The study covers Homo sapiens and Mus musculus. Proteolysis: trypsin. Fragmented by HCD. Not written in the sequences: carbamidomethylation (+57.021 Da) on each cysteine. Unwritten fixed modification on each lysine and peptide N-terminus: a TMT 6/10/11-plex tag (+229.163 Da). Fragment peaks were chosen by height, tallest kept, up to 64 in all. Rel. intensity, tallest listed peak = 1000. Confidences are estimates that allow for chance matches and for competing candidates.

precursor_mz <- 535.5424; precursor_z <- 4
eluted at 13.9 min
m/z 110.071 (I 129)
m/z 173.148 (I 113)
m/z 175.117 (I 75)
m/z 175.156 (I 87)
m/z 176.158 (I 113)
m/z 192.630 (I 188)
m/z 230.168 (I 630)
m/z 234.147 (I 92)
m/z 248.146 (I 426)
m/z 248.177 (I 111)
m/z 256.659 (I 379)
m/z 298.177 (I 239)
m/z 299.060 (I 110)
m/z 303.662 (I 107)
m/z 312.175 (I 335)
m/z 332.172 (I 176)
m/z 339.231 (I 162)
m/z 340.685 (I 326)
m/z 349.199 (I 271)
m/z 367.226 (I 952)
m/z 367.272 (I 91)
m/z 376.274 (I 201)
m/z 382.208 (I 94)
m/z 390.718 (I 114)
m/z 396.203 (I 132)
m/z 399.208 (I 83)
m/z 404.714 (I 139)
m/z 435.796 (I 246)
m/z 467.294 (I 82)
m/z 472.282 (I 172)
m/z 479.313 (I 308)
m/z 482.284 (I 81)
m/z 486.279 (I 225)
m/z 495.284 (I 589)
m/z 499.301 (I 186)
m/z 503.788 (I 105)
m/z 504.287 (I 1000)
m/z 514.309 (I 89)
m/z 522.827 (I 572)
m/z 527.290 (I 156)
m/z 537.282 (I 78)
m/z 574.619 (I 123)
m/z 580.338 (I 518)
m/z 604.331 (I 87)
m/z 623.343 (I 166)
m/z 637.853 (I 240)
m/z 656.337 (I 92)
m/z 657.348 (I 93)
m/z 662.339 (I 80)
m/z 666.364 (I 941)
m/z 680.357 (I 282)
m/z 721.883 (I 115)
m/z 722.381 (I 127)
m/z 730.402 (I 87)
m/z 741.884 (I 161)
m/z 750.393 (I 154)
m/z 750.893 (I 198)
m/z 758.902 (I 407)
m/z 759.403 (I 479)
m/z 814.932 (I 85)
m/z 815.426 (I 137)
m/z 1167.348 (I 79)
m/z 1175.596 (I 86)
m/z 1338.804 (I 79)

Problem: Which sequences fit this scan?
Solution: HQQGQGDDSSHKK [0.99]

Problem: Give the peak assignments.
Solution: 110.071 imm H, 230.168 tag ion, 248.146 b2 2+, 303.662 b3-NH3 2+, 312.175 b3 2+, 332.172 b4-NH3 2+, 339.231 a1, 340.685 b4 2+, 367.226 b1, 367.272 y2 2+, 376.274 y1, 396.203 b5-NH3 2+, 404.714 b5 2+, 435.796 y3 2+, 467.294 a2, 479.313 y4 2+, 495.284 b2, 514.309 y5-NH3 2+, 522.827 y5 2+, 580.338 y6 2+, 623.343 b3, 637.853 y7 2+, 666.364 y8 2+, 680.357 b4, 721.883 y9-NH3 2+, 722.381 y9-NH3 2+ isotope, 730.402 y9 2+, 750.393 y10-NH3 2+, 750.893 y10-NH3 2+ isotope, 758.902 y10 2+, 759.403 y10 2+ isotope

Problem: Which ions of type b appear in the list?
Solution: b1, b2, b3, b4 and b5.

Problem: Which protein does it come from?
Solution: Dual specificity tyrosine-phosphorylation-regulated kinase 1A (DYRK1A, Q13627, Homo sapiens), residues 119 to 131 (shared; other genes: 1).

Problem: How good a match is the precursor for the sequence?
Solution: The calculated m/z equals 535.5432; accordingly, the error equals -1.5 ppm.